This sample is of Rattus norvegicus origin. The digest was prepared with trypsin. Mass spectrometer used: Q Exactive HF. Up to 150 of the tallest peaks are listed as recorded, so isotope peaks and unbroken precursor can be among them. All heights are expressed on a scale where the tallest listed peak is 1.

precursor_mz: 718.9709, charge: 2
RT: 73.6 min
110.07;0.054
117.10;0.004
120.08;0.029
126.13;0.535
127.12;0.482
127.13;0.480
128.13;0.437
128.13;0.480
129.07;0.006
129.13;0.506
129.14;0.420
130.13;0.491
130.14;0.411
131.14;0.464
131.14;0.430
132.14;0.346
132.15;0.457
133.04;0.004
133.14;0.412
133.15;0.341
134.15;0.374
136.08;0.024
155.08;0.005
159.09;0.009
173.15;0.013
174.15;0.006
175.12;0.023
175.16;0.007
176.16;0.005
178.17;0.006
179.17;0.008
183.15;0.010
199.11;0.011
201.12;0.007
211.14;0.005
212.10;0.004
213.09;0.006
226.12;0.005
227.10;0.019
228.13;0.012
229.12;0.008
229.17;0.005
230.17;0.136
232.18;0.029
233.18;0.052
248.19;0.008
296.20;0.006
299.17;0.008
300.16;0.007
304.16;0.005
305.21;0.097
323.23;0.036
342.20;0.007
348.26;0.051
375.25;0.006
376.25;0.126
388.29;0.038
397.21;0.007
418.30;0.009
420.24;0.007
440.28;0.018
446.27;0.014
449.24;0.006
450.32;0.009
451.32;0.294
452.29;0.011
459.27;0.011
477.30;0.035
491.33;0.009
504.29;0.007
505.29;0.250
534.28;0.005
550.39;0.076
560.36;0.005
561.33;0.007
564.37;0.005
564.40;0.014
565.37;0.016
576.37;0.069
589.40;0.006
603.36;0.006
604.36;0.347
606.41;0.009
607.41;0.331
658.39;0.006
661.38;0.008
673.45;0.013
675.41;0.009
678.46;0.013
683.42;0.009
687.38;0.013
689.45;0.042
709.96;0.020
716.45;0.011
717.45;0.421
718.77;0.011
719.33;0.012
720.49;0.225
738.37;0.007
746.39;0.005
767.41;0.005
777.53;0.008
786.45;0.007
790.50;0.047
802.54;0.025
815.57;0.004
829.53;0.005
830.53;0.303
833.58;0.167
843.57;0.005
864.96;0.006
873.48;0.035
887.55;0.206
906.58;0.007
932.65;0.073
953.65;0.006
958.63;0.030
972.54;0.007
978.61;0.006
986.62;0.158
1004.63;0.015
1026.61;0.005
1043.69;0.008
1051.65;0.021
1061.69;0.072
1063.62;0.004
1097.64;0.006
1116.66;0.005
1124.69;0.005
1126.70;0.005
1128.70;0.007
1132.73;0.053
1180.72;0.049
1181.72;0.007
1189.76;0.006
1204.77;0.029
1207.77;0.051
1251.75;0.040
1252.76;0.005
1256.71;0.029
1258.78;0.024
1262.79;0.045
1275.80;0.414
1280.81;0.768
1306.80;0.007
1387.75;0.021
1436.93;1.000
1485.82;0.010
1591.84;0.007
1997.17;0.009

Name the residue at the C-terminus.
K, that is, lysine.

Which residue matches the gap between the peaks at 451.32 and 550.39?
The spacing of 99.07 matches valine (V), whose residue mass is 99.07.

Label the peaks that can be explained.
y1 at 451.32, y2 at 550.39, y3 at 607.41, y5 at 833.58, y6 at 932.65, y7 at 1061.69, b1 at 376.25, b2 at 505.29, b3 at 604.36, b5 at 830.53, b6 at 887.55, b7 at 986.62, y3-H2O at 589.40, y7-H2O at 1043.69, a1 at 348.26, a2 at 477.30, a3 at 576.37, a5 at 802.54, a7 at 958.63, precursor-H2O++ at 709.96, precursor at 1436.93, int EV-CO at 201.12, int EV at 229.12, int EVL at 342.20, cleaved tag at 305.21, reporter ion at 126.13, reporter ion at 127.12, reporter ion at 127.13, reporter ion at 128.13, reporter ion at 128.13, reporter ion at 129.13, reporter ion at 129.14, reporter ion at 130.13, reporter ion at 130.14, reporter ion at 131.14, reporter ion at 131.14, reporter ion at 132.14, reporter ion at 132.15, reporter ion at 133.14, reporter ion at 133.15, reporter ion at 134.15

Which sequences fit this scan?
[TMTpro]-AEVLLGVK[TMTpro]
Estimated probability: 99%

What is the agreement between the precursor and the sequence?
The m/z should be 718.9702 in theory, so the error is +0.9 ppm.